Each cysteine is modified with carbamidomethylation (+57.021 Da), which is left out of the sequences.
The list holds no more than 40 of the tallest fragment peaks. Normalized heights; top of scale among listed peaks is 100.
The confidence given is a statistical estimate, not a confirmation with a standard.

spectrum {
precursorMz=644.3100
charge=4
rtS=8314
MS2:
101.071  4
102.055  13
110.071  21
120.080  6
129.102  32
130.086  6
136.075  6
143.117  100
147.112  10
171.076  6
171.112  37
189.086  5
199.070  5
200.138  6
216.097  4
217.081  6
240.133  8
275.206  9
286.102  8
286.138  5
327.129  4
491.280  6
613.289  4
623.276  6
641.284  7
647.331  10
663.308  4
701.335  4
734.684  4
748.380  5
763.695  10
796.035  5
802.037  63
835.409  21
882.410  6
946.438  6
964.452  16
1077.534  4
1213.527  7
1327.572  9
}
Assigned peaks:
y1 +K	147.112
y2 +K	275.206
y4 +SE	491.280
y7 +GAE	748.380
y8 +S	835.409
y9 +E	964.452
y10 +I	1077.534
y17²⁺	882.410
y19³⁺ +SH	663.308
y21³⁺ +TL	734.684
y22³⁺ +S	763.695
y23³⁺ +D	802.037
b2 +AV	171.112
b3 +D	286.138
y1-H2O	129.102
y1-NH3	130.086
y9-H2O	946.438
a2	143.117
internal ST-H2O	171.076
internal ST	189.086
internal SE-H2O	199.070
internal SGA	216.097
internal SE	217.081
imm. E	102.055
imm. H	110.071
Suggested sequence: AVDSTLSHPSATSENIESGAESEKK, probability 99%
Calculated mass: 2573.2093 Da
Precursor error: +0.6 ppm
Bonds covered: 12 of 24
Residues the ladder does not order: A1-V2, T5-L6, S7-H8, P9-N15, G19-E21, S22-E23

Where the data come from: Origin (species): Brugia malayi. Sample details: material: whole worms; time: adult male; treatment: PNGase F deglycosylation in 18O water; extract: total tryptic peptides (no enrichment). Digestion was done with trypsin. Acquisition instrument: Q Exactive.